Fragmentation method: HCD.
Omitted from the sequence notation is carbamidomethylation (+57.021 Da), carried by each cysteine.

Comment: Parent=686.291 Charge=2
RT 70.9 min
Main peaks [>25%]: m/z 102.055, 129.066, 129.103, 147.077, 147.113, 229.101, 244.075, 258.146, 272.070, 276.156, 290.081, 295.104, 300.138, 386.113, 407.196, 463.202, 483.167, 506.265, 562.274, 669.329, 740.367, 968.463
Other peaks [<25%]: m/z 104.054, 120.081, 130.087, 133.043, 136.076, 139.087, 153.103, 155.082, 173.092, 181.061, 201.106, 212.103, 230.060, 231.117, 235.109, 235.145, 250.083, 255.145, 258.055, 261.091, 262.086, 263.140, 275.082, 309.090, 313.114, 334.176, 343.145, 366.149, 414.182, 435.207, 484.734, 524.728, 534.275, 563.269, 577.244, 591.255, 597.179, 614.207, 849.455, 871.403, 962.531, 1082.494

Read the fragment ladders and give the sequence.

A precursor at m/z 686.291 with charge 2+ means a neutral mass of 1370.567 Da.

The y series is read from the C-terminus and starts from water plus a proton (19.018):
y1 147.113: +128.095 = K
y2 276.156: +129.043 = E
y3 407.196: +131.040 = M
y4 506.265: +99.069 = V
y5 669.329: +163.064 = Y
y6 740.367: +71.038 = A
y7 871.403: +131.036 = M
y8 968.463: +97.060 = P
y9 1082.494: +114.031 = N
MH+ minus the last y ion: 289.08 = a gap consistent with C(+57.02) + E

Putting the steps together: [289.08]NPMAYVMEK. This is not a full sequence.

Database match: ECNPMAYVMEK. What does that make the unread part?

289.08 Da is EC[Carbamidomethyl], whose residues add up to 289.073.
Calculated mass 1370.567 Da; observed 1370.567 Da.

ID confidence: 0.99
Annotation: y3 (407.196); int PMA (300.138); y8 (968.463); b2-18 (272.070); b3-18 (386.113); y6 (740.367); b2 (290.081); y1 (147.113); a1 (102.055); y4 (506.265); y5 (669.329); int PMAY (463.202); int PM (229.101); y2-18 (258.146); y1-18 (129.103); int PMAYV (562.274); y2 (276.156); b4-18 (483.167); y7 (871.403); int PM-28 (201.106); int AYV (334.176); int AY (235.109); y1-17 (130.087); Imm-Y (136.076); int NP (212.103); int CN (275.082); int NPMA (414.182); y8^2+ (484.734); Imm-M (104.054); int MAY (366.149); int ME (261.091); b5-18 (614.207); int NPM (343.145); int YV (263.140); a2 (262.086); Imm-C(cam) (133.043); y9 (1082.494); int VM (231.117); int YV-28 (235.145)